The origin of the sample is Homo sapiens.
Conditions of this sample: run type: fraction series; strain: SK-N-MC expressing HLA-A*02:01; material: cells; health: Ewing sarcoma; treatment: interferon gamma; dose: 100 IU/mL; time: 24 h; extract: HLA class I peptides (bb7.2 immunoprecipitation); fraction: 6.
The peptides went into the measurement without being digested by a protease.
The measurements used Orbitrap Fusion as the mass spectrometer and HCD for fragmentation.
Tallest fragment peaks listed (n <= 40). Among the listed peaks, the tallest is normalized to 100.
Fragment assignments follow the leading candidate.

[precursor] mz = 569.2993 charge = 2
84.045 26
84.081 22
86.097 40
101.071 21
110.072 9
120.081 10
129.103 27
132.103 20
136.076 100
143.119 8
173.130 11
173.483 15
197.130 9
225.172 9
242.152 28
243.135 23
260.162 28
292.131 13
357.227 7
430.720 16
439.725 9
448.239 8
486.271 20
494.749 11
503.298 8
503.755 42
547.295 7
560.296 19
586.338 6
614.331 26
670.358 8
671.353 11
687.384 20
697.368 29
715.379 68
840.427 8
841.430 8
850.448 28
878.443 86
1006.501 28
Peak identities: y1 +L (132.103); y2 +Q (260.162); b3 +RIS (357.227); b4 +E (486.271); b5 +Q (614.331); b6 +T (715.379); b7 +Y (878.443); b7++ (439.725); b8 +Q (1006.501); b8++ (503.755); y2-H2O (242.152); y2-NH3 (243.135); b6-H2O (697.368); b7-H2O++ (430.720); b8-H2O++ (494.749); a5 (586.338); a6 (687.384); a7 (850.448); p-H2O++ (560.296); internal YQ (292.131); Imm-E-H2O (84.045); Imm-L/I (86.097); Imm-Q (101.071); Imm-Y (136.076)
Possible identities:
  RISEQTYQL (secure, 99%)
PTMs: none
Elemental formula: C49H80N14O17
Calculated monoisotopic mass: 1136.5826 Da
Backbone bonds with an ion: 6 of 8
Protein match: Syntaxin-binding protein 1 (STXBP1, P61764)